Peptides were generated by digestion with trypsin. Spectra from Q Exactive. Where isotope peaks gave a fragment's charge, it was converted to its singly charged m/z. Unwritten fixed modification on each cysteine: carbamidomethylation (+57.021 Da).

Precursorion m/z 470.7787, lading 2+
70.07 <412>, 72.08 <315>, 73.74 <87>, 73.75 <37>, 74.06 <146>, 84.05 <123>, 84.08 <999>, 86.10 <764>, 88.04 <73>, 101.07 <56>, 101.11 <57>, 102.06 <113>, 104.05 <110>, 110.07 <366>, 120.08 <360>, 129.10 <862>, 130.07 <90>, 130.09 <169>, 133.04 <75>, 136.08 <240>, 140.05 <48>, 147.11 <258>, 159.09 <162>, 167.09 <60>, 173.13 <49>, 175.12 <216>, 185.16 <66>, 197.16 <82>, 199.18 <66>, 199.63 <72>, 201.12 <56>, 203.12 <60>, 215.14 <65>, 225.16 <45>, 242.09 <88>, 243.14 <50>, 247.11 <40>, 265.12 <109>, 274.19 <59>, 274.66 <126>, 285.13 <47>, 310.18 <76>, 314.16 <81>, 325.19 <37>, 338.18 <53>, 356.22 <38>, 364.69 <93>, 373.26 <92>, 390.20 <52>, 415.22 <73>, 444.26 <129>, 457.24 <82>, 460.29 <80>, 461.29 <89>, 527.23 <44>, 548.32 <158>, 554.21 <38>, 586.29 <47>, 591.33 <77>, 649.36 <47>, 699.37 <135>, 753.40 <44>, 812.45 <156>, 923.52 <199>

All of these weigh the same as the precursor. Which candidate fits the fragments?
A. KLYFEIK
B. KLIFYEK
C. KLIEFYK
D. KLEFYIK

C, namely KLIEFYK. Ion types: b and y; matched: 3 for A, 4 for B, 6 for C and 3 for D.

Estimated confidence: very high
Fragment ions: K-NH3 immonium at 84.08 | y1-H2O at 129.10 | L/I immonium at 86.10 | F immonium at 120.08 | y1 at 147.11 | Y immonium at 136.08 | y1-NH3 at 130.09 | y6 at 812.45 | y5 at 699.37 | E-H2O immonium at 84.05 | E immonium at 102.06 | y3 at 457.24 | y2 at 310.18 | a1 at 101.11 | internal-IEF at 390.20 | y4 at 586.29 | y4-NH3++ at 285.13 | b2-NH3 at 225.16 | internal-LIE at 356.22